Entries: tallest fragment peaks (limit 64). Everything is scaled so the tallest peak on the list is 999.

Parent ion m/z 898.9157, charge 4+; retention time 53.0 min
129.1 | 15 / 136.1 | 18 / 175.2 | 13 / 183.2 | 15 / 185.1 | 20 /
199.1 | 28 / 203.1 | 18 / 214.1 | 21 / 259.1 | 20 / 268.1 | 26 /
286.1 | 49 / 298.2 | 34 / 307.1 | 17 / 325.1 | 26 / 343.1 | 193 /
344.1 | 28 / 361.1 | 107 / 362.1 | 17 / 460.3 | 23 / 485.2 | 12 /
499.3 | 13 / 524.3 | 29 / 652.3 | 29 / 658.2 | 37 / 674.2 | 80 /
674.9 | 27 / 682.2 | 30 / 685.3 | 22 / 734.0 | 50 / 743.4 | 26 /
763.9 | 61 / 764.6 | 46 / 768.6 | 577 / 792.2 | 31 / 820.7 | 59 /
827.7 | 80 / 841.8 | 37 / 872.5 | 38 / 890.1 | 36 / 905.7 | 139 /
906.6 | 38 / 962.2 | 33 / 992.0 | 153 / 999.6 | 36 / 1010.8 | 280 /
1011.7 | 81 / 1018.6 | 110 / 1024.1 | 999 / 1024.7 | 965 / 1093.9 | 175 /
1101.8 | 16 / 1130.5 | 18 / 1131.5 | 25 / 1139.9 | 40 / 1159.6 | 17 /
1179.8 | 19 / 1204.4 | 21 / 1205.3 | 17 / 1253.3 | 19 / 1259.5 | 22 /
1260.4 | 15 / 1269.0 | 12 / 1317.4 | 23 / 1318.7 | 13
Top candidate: (+42.01)-SSSGYPPNQGAFSTEQSRYPSHSVQYTFPSTR - probable, 90%
Mods: acetylation on the N-terminus
Formula: C157H226N44O54
Monoisotopic mass: 3591.6291 Da
Precursor mass error: +1.3 ppm
Explained intensity: 28%
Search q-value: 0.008
From protein: Nuclear receptor corepressor 1 (Ncor1, Q5RIM6)
Position in protein: 2-33
Neutral mass: 3591.634 Da
Assignments:
1024.1 → y(27)³⁺
343.1 → b(4)-H2O
361.1 → b(4)
286.1 → b(3)-H2O
524.3 → b(5)
199.1 → b(2)-H2O
460.3 → y(4)
1317.4 → y(23)²⁺
259.1 → y(2)-NH3
136.1 → Imm-Y
362.1 → b(4) M+1

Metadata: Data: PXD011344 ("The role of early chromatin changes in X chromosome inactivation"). Organism of origin: Mus musculus. Enzyme: trypsin. The peptide ions were fragmented by HCD; the mass spectrometer was Orbitrap Fusion. The fragment scans are low resolution (about ±0.5 m/z).